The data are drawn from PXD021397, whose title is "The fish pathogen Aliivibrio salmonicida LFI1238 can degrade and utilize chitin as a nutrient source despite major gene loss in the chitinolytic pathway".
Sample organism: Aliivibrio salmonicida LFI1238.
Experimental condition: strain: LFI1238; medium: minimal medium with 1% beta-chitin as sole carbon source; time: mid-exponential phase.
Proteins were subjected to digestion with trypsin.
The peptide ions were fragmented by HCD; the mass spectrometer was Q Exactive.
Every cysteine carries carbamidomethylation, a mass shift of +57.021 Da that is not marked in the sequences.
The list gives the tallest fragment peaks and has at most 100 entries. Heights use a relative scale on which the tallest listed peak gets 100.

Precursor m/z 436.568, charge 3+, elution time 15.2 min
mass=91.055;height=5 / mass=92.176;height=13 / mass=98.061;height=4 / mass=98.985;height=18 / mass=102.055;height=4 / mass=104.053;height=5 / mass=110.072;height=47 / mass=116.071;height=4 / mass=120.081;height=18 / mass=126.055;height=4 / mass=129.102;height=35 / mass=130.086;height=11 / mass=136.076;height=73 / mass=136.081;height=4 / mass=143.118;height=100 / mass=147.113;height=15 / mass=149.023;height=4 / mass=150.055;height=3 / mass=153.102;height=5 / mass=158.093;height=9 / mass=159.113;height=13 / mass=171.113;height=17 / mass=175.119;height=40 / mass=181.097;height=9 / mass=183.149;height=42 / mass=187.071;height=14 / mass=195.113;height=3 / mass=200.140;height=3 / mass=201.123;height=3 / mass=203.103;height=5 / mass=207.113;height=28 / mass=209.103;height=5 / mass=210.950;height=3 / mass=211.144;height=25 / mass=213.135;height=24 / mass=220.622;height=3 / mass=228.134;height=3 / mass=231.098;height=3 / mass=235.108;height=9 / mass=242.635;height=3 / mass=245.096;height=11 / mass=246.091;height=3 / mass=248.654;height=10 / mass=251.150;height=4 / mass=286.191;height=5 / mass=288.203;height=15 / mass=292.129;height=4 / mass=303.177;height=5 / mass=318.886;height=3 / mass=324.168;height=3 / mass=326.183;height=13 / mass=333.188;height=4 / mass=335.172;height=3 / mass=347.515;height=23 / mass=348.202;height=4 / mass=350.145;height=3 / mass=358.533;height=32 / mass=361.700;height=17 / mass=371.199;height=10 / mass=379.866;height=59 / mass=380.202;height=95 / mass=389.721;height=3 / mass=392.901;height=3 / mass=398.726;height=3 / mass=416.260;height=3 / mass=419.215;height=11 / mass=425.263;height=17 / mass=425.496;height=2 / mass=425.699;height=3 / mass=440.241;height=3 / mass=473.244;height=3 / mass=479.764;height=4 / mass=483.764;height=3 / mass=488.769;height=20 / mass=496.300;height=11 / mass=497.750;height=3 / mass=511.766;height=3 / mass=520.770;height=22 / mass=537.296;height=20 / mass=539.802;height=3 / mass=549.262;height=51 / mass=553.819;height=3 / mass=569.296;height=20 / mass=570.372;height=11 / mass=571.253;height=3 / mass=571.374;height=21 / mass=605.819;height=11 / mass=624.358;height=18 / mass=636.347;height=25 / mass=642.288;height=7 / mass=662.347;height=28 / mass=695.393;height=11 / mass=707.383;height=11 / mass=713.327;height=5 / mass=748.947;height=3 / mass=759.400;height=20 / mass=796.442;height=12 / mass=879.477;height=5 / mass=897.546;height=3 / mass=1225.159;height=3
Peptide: GIPPM(ox)TAGAAHIR (near certain)
Mods: oxidation on M5; Formula: C56H94N18O16S; Source protein: Chaperone protein HscA homolog (hscA, B6EGX9); Location: 458-470; Species: Aliivibrio salmonicida; Order taken from the database: G1-I2, P4-M5, G8-A9
Ions assigned:
| m/z | ion |
|---|---|
| 104.053 | immonium M |
| 110.072 | immonium H |
| 143.118 | a2 |
| 153.102 | b2-18 |
| 158.093 | y1-17 |
| 171.113 | b2 |
| 175.119 | y1 |
| 213.135 | y3^2 |
| 248.654 | y4^2 |
| 288.203 | y2 |
| 347.515 | y10^3 |
| 348.202 | y7^2 |
| 379.866 | y11^3 |
| 389.721 | y8-18^2 |
| 398.726 | y8^2 |
| 425.263 | y3 |
| 488.769 | y10-64^2 |
| 496.300 | y4 |
| 511.766 | y10-18^2 |
| 520.770 | y10^2 |
| 537.296 | y11-64^2 |
| 569.296 | y11^2 |
| 571.253 | internal PPM(ox)TAG |
| 624.358 | y6 |
| 695.393 | y7 |
| 796.442 | y8 |
| 879.477 | y9-64 |